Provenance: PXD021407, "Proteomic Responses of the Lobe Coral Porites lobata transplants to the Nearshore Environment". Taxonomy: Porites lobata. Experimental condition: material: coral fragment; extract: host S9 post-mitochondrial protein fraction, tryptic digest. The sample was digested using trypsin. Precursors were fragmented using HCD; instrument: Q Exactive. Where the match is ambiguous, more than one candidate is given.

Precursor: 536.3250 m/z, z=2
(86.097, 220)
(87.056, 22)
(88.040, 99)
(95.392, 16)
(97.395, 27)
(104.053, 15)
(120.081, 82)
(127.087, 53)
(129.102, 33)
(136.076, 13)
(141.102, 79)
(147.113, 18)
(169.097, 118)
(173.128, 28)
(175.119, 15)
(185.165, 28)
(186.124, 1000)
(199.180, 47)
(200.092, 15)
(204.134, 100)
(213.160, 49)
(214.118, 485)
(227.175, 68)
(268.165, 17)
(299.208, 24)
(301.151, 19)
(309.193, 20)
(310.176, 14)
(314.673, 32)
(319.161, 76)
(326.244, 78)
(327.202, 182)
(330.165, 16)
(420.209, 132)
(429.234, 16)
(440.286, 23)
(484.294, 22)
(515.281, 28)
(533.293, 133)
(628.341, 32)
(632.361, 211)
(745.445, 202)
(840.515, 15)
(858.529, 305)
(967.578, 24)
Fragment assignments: 86.10 imm. L/I | 87.06 a1 | 88.04 imm. D | 129.10 y1-H2O | 147.11 y1 | 185.17 int. VL-CO | 186.12 a2 | 199.18 int. LL-CO | 204.13 y2 | 213.16 int. VL | 214.12 b2 | 227.18 int. LL | 299.21 a3 | 301.15 y3-H2O | 309.19 b3-H2O | 310.18 b3-NH3 | 319.16 y3 | 326.24 int. VLL | 327.20 b3 | 330.17 int. LTD | 420.21 y4 | 429.23 int. VLTD | 440.29 b4 | 515.28 y5-H2O | 533.29 y5 | 632.36 y6 | 745.45 y7 | 840.52 y8-H2O | 858.53 y8
Suggested sequence: NVLLVLTDGK 0.99
Modified residues: none; Theoretical neutral mass: 1070.6336 Da; Precursor error: +1.8 ppm; Measured neutral mass: 1070.635 Da; Residues whose order the peaks leave open: N1-V2